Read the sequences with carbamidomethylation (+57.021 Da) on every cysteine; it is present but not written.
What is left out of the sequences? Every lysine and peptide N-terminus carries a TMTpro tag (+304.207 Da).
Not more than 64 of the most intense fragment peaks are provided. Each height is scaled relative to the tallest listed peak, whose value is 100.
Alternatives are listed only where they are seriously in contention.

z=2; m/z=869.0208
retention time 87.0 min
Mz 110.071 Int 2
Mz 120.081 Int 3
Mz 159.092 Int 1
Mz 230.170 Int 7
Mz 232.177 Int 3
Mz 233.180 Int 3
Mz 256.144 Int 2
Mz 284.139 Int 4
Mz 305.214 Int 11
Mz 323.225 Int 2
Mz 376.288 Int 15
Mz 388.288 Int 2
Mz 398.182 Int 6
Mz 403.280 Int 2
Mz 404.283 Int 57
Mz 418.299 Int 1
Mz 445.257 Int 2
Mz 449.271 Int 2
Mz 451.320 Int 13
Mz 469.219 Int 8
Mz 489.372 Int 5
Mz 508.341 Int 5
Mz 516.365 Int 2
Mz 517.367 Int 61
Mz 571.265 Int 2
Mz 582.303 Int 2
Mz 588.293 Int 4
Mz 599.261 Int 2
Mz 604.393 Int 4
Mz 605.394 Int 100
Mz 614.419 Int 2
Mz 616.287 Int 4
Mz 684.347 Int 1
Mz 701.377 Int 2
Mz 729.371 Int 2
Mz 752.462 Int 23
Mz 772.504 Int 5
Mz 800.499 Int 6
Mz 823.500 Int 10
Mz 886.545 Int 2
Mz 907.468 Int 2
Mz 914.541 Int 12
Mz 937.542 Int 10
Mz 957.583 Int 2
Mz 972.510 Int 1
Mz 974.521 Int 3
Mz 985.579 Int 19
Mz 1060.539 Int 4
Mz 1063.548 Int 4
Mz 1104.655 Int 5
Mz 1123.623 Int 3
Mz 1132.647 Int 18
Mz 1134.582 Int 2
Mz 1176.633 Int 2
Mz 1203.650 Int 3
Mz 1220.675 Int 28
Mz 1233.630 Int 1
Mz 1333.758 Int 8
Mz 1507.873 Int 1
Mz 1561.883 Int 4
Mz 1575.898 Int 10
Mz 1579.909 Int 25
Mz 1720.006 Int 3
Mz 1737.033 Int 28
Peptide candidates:
- VLPWNAFPGK (99%)
PTMs: only the fixed ones; Calculated mass: 1736.0271 Da; Precursor mass error: -0.0 ppm; Matched intensity: 81%; Backbone bonds with an ion: 9 of 9
Explained peaks:
y1 +K 451.32
y2 +G 508.34
y3 +P 605.39
y4 +F 752.46
y5 +A 823.50
y6 +N 937.54
y7 +W 1123.62
y8 +P 1220.68
y9 +L 1333.76
b1 +V 404.28
b2 +L 517.37
b3 +P 614.42
b4 +W 800.50
b5 +N 914.54
b6 +A 985.58
b7 +F 1132.65
y8-NH3 1203.65
a1 376.29
a2 489.37
a4 772.50
a5 886.55
a6 957.58
a7 1104.66
precursor 1737.03
PW-CO internal 256.14
PW internal 284.14
PWN internal 398.18
PWNA internal 469.22
PWNAF internal 616.29
immonium F 120.08
immonium W 159.09
intact tag 305.21

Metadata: organism=Rattus norvegicus. The sample: material: hippocampus; time: aged (70 weeks old at start); tmt mix: ethanol gavage and water gavage rats; fraction: 2. Protease for the digest: trypsin. Mass spectrometer: Q Exactive HF.